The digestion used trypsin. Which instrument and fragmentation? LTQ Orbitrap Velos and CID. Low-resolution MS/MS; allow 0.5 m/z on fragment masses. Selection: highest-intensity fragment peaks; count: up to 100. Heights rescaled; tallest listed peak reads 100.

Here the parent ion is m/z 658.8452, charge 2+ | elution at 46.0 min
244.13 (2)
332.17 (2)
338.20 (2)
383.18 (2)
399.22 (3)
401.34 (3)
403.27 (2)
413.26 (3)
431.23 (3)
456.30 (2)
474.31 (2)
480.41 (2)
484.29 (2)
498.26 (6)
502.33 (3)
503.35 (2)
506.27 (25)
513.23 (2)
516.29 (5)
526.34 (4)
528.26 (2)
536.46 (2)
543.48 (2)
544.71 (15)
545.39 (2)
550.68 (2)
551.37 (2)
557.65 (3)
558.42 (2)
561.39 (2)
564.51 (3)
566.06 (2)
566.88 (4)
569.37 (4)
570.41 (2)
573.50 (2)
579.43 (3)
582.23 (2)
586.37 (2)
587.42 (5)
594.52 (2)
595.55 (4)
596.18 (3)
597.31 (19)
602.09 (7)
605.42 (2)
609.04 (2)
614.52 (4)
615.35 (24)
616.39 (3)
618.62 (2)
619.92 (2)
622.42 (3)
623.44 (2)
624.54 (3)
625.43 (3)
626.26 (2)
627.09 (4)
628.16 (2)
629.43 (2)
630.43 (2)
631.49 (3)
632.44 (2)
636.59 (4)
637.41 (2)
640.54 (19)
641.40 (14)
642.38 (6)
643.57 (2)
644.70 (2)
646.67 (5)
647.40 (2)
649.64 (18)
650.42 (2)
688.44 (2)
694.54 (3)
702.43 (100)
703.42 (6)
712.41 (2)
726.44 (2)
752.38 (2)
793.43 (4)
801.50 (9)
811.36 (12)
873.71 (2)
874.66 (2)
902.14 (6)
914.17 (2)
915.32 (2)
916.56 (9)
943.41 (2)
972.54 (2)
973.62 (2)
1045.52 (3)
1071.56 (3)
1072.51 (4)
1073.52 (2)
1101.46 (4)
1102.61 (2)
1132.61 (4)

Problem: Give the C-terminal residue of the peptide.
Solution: R, arginine.

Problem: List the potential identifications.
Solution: LASEDVPVPYAR [0.99]

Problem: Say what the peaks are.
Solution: 702.43 -> y6; 506.27 -> y4; 615.35 -> b6; 597.31 -> b6-H2O; 649.64 -> p-H2O^2; 811.36 -> b8; 801.50 -> y7; 916.56 -> y8; 498.26 -> b5-H2O; 703.42 -> y6 13C; 516.29 -> b5; 793.43 -> b8-H2O; 1132.61 -> y10; 616.39 -> b6 13C; 1071.56 -> b10; 1045.52 -> y9; 605.42 -> y5; 383.18 -> b4-H2O; 244.13 -> a3; 712.41 -> b7

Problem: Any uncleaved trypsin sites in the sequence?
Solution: It has none.

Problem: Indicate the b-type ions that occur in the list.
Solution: b5, b6, b7, b8 and b10.

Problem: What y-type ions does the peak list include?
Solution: y4, y5, y6, y7, y8, y9 and y10.

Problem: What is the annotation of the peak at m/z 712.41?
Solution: Peak at m/z 712.41, assigned b7: the first 7 residues (LASEDVP), charge 1+.